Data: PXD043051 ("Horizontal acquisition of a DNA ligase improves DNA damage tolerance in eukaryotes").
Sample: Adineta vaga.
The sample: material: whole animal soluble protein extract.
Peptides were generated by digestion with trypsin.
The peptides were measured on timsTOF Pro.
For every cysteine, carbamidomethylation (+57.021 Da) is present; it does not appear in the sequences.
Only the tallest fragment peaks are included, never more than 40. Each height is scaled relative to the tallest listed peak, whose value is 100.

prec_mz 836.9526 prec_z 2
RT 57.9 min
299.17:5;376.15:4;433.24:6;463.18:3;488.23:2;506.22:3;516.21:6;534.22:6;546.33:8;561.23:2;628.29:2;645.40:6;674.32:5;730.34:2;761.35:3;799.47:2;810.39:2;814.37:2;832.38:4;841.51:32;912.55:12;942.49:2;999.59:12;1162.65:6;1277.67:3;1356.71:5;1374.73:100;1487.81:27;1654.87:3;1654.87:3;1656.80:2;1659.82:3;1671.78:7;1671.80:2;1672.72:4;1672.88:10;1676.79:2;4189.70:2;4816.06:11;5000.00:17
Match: GQLPDYSAPVVLTQGK
Confidence in the match: 99%
Precursor mass error: +4.5 ppm
Matched intensity: 77%
Bond coverage: 10 of 15
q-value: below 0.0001
Annotated peaks:
1374.73,y13
841.51,y8
1487.81,y14
912.55,y9
999.59,y10
1672.88,prec
546.33,y5
433.24,y4
1162.65,y11
645.40,y6
534.22,internal PDYSA
674.32,b6
299.17,b3
1356.71,y13-18
832.38,b8
376.15,internal PDY
1277.67,y12
761.35,b7
463.18,internal PDYS
814.37,b8-18